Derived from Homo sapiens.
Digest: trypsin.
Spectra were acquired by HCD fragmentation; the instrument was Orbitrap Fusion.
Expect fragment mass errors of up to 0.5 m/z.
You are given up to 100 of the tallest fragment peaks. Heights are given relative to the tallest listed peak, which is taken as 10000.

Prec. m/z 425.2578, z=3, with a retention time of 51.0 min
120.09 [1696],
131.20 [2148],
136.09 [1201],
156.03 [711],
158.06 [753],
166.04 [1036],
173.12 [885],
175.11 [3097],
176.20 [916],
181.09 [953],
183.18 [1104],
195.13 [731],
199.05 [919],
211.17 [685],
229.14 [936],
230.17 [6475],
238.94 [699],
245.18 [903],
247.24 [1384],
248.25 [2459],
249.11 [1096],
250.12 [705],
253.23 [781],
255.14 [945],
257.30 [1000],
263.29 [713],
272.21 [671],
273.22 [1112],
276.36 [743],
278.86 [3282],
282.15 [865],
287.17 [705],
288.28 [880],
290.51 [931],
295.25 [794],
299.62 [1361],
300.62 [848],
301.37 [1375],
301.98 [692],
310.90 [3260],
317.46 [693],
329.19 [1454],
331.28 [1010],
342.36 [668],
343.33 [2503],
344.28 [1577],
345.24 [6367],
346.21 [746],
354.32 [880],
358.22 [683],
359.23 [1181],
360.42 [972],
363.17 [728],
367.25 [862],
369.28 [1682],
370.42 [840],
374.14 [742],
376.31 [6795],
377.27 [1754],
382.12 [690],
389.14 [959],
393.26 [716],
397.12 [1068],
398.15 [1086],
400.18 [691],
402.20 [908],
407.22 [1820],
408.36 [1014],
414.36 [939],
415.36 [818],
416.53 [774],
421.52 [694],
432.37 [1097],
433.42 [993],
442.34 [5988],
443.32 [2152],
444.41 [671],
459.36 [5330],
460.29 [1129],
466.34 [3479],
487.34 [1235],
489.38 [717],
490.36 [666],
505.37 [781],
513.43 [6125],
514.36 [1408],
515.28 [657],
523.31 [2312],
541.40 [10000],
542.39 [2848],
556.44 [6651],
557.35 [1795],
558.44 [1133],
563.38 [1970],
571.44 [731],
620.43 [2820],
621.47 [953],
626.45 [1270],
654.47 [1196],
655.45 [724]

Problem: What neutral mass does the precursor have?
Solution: 1272.752 Da, obtained as 3 × (m/z − 1.00728).

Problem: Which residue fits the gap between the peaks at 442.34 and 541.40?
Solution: The spacing of 99.06 matches valine (V), whose residue mass is 99.07.

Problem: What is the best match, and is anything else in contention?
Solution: [TMT6plex]-DPVLPM[Oxidation]K[TMT6plex] (confidence 0.95)

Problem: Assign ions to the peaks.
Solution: 376.31 y(1), 523.31 y(2), 620.43 y(3), 310.90 y(3)^2, 345.24 b(1), 442.34 b(2), 541.40 b(3), 654.47 b(4), 505.37 y(2)-H2O, 513.43 a(3), 367.25 y(4)^2 or b(5)-H2O^2, 377.27 y(1) iso1, 443.32 b(2) iso1, 542.39 b(3) iso1, 621.47 y(3) iso1

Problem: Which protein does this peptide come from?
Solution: Sister chromatid cohesion protein PDS5 homolog A (PDS5A, Q29RF7), residues 1100 to 1106.

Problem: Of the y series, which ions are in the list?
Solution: y1, y2 and y3.